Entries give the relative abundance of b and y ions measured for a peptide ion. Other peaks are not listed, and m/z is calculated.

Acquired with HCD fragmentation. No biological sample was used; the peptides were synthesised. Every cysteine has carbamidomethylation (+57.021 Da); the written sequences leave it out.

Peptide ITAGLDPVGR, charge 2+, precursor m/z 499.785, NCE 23
(175.119 1%) = y1+
(215.139 73%) = b2+
(232.140 3%) = y2+
(286.176 2%) = b3+
(328.690 2%) = y6++
(331.209 1%) = y3+
(343.198 16%) = b4+
(392.719 22%) = y8++
(428.262 43%) = y4+
(443.243 29%) = y9++
(456.282 11%) = b5+
(543.289 44%) = y5+
(571.309 10%) = b6+
(656.373 10%) = y6+
(713.394 38%) = y7+
(767.430 1%) = b8+
(784.431 100%) = y8+
(885.479 22%) = y9+

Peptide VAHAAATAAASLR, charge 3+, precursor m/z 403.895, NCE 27
(171.113 2%) = b2+
(175.119 15%) = y1+
(188.121 1%) = y3++
(223.640 3%) = y4++
(259.158 3%) = y5++
(261.145 1%) = b6++
(288.203 9%) = y2+
(294.677 1%) = y6++
(308.172 10%) = b3+
(311.669 3%) = b7++
(347.188 4%) = b8++
(375.235 58%) = y3+
(379.209 11%) = b4+
(382.706 1%) = b9++
(446.272 100%) = y4+
(450.246 18%) = b5+
(517.309 78%) = y5+
(521.283 23%) = b6+
(588.346 27%) = y6+
(622.331 19%) = b7+
(689.394 2%) = y7+
(693.368 15%) = b8+
(764.405 5%) = b9+
(831.468 1%) = y9+
(902.505 1%) = y10+

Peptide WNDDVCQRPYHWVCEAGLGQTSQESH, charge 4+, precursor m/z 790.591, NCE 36
(156.077 100%) = y1+
(243.109 77%) = y2+
(301.130 8%) = b2+
(372.151 33%) = y3+
(491.211 5%) = b11+++
(500.210 21%) = y4+
(586.251 7%) = b9++
(587.242 54%) = y5+
(688.290 57%) = y6+
(706.297 6%) = b16+++
(736.312 31%) = b11++
(816.348 16%) = y7+
(829.352 23%) = b12++
(873.370 46%) = y8+
(878.886 12%) = b13++
(958.901 5%) = b14++
(986.454 8%) = y9+
(1023.423 10%) = b15++
(1043.458 11%) = y18++
(1043.475 11%) = y10+
(1058.941 7%) = b16++
(1074.442 8%) = b8+
(1087.452 14%) = b17++
(1114.512 7%) = y11+
(1171.495 8%) = b9+
(1172.505 6%) = b19++
(1334.558 5%) = b10+
(1471.617 10%) = b11+

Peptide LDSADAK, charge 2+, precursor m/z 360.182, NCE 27
(147.113 18%) = y1+
(218.150 54%) = y2+
(229.118 23%) = b2+
(246.127 1%) = y5++
(316.150 3%) = b3+
(333.177 15%) = y3+
(387.187 1%) = b4+
(404.214 8%) = y4+
(491.246 76%) = y5+
(502.214 1%) = b5+
(606.273 100%) = y6+

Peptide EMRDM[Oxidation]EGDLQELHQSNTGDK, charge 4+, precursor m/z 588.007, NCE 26
(147.113 12%) = y1+
(420.209 4%) = y4+
(443.704 15%) = y8++
(457.228 14%) = y12+++
(500.246 20%) = y9++
(514.578 4%) = y14+++
(534.252 4%) = y5+
(564.768 38%) = y10++
(621.284 13%) = y6+
(628.797 63%) = y11++
(685.339 80%) = y12++
(696.980 16%) = y18+++
(740.660 9%) = y19+++
(742.852 81%) = y13++
(749.342 13%) = y7+
(771.363 100%) = y14++
(835.884 21%) = y15++
(886.401 11%) = y8+
(965.407 50%) = b16++
(980.345 4%) = b8+

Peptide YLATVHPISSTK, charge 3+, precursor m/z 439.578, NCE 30
(147.113 33%) = y1+
(248.160 12%) = y2+
(277.155 17%) = b2+
(316.684 5%) = y6++
(335.193 3%) = y3+
(385.214 44%) = y7++
(434.748 4%) = y8++
(485.272 17%) = y9++
(520.790 70%) = y10++
(535.309 8%) = y5+
(577.332 21%) = y11++
(632.361 100%) = y6+
(769.420 29%) = y7+
(868.489 4%) = y8+

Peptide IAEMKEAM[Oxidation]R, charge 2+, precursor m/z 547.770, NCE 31
(175.119 9%) = y1+
(185.128 46%) = b2+
(314.171 41%) = b3+
(322.154 2%) = y2+
(325.668 6%) = y5++
(391.188 27%) = y6++
(393.191 15%) = y3+
(445.212 5%) = b4+
(455.710 34%) = y7++
(491.228 100%) = y8++
(522.234 37%) = y4+
(573.307 1%) = b5+
(650.329 39%) = y5+
(702.349 5%) = b6+
(773.386 1%) = b7+
(781.370 36%) = y6+
(910.412 33%) = y7+
(981.449 11%) = y8+

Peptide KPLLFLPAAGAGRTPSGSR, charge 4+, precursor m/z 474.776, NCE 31
(175.119 15%) = y1+
(226.155 5%) = b2+
(339.239 5%) = b3+
(395.543 36%) = y13+++
(405.268 3%) = b7++
(409.217 16%) = y8++
(444.736 14%) = y9++
(452.323 13%) = b4+
(473.247 70%) = y10++
(503.257 8%) = y5+
(508.765 99%) = y11++
(544.284 77%) = y12++
(592.810 100%) = y13++
(599.392 43%) = b5+
(604.305 6%) = y6+
(712.476 42%) = b6+
(880.565 7%) = b8+

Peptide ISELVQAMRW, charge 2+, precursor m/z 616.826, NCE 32
(201.123 17%) = b2+
(205.097 4%) = y1+
(330.166 48%) = b3+
(346.171 1%) = y5++
(361.198 11%) = y2+
(395.705 1%) = y6++
(443.250 13%) = b4+
(452.247 2%) = y7++
(492.239 17%) = y3+
(542.318 2%) = b5+
(563.276 37%) = y4+
(670.377 1%) = b6+
(691.334 100%) = y5+
(790.403 84%) = y6+
(903.487 44%) = y7+
(1028.556 4%) = b9+
(1032.530 37%) = y8+
(1119.562 50%) = y9+

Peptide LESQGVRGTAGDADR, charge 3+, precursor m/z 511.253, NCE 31
(175.119 5%) = y1+
(243.134 15%) = b2+
(330.166 1%) = b3+
(361.183 6%) = y3+
(458.225 1%) = b4+
(459.723 2%) = y9++
(476.210 1%) = y4+
(509.257 1%) = y10++
(533.231 2%) = y5+
(537.768 17%) = y11++
(586.289 1%) = b12++
(601.797 8%) = y12++
(604.269 2%) = y6+
(614.314 1%) = b6+
(645.313 100%) = y13++
(709.835 31%) = y14++
(762.338 1%) = y8+